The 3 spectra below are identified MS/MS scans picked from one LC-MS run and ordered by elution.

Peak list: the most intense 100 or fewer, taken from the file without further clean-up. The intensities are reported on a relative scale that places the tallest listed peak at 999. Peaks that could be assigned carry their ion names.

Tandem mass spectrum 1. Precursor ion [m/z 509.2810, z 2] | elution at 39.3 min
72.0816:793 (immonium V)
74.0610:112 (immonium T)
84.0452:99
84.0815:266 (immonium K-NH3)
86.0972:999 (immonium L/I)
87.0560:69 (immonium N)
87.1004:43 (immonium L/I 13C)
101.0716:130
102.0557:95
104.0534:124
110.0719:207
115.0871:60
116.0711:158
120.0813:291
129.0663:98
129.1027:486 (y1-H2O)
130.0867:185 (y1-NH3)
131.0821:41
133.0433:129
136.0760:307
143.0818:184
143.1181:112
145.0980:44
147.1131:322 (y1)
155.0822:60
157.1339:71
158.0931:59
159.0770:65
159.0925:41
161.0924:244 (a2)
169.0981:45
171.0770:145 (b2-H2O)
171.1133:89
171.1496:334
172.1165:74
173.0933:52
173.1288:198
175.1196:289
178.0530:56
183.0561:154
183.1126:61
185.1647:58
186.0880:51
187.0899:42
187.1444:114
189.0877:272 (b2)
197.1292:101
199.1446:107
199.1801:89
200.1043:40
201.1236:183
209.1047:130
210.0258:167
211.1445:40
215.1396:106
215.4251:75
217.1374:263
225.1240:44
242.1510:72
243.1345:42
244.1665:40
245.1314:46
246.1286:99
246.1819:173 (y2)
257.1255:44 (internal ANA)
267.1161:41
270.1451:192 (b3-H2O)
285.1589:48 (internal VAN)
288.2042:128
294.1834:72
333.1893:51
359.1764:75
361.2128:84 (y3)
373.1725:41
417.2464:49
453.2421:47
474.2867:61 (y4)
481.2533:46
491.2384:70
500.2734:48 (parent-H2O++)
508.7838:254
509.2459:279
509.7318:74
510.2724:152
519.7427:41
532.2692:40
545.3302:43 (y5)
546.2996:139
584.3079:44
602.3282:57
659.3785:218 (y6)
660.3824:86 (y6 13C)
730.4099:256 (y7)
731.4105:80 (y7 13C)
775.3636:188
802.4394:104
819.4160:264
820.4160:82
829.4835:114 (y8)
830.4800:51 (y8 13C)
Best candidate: STVANALDVK
Certainty: high
Calculated mass: 1016.5502 Da | Bonds covered: 8 of 9 | Protein match: Adenylyl-sulfate kinase (Esi_0359_0011, D7FZA4) | Organism: Ectocarpus siliculosus

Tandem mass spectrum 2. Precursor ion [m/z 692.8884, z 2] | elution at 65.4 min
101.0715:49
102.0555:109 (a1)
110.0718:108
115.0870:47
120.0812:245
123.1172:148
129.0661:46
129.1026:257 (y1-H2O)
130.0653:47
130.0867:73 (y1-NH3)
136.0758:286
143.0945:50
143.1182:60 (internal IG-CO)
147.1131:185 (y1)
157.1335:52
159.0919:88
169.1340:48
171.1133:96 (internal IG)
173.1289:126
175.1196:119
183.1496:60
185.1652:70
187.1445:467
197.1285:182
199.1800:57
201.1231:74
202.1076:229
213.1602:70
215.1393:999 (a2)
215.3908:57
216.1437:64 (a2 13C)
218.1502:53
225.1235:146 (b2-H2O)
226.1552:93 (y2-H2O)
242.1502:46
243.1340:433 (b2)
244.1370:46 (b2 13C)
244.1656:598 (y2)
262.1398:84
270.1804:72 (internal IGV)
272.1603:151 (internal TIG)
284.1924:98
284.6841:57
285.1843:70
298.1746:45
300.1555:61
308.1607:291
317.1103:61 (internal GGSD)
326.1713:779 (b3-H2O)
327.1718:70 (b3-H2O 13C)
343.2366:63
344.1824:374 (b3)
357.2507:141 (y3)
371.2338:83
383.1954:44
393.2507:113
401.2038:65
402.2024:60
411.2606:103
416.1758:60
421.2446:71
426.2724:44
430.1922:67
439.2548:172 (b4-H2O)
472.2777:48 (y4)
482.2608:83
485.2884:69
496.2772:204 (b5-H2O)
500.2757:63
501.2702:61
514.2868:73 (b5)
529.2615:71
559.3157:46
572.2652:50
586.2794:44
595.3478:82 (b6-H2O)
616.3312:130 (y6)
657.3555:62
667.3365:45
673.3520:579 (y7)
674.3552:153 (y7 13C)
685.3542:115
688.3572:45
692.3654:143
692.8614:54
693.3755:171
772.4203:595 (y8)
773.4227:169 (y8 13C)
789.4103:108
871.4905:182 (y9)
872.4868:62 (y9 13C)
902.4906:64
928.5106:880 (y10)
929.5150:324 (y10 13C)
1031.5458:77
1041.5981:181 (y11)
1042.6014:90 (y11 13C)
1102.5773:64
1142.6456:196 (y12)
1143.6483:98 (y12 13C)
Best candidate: EITIGVVGGSDLPK
Certainty: high
Calculated mass: 1383.7609 Da | Bonds covered: 11 of 13 | Protein match: Phosphomannomutase (Esi_0315_0030, D7FWW3) | Organism: Ectocarpus siliculosus

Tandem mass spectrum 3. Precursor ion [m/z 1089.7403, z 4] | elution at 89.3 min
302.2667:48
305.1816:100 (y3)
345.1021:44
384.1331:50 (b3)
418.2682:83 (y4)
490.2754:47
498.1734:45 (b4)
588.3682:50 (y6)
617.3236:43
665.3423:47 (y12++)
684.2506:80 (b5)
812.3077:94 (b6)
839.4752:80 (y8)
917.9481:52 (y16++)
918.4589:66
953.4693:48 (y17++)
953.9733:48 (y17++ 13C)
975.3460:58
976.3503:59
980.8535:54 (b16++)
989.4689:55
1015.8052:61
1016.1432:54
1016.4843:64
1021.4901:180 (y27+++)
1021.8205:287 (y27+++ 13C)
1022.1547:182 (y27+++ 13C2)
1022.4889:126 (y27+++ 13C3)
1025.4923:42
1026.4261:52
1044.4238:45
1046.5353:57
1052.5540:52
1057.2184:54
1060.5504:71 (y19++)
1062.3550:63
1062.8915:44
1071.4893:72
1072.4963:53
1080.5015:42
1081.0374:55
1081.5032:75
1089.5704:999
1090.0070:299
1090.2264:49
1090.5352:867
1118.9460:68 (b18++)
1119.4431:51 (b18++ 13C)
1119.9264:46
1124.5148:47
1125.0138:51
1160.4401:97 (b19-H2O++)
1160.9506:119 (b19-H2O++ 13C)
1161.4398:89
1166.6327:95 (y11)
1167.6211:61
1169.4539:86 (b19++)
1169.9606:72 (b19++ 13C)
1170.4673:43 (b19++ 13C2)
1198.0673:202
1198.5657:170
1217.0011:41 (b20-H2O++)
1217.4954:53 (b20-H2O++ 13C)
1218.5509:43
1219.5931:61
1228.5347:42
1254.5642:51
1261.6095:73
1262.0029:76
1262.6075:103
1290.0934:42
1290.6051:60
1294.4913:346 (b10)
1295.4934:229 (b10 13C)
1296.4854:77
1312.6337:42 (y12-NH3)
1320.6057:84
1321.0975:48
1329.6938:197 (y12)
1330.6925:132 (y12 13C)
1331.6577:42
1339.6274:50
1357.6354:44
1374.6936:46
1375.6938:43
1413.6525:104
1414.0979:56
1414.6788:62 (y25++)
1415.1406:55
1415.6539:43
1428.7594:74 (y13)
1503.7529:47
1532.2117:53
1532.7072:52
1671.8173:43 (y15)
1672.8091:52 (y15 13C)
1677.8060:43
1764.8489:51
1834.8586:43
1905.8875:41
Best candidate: MHDNWQYGFDPHDDSDYLTIAYNEVYNNVNHGIIASK
Certainty: high
Calculated mass: 4354.9290 Da | Bonds covered: 19 of 36 | Protein match: Mannuronan C-5-epimerase 4 (MEP4, D8LC73) | Organism: Ectocarpus siliculosus

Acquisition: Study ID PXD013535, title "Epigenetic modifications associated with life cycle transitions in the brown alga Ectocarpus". organism=Ectocarpus siliculosus. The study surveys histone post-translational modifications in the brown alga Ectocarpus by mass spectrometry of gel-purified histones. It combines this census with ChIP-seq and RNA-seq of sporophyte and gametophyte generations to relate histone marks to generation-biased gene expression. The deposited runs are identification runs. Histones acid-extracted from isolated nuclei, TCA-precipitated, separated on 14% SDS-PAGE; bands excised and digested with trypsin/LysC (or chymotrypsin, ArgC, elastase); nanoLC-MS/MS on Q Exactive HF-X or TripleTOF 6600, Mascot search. Sample details: strain: Ec32; material: histones from isolated nuclei; extract: acid-extracted histones, SDS-PAGE gel band, protease digest. Protein cleavage by trypsin. The fragmentation method was HCD, and the measurements were made on Q Exactive HF-X.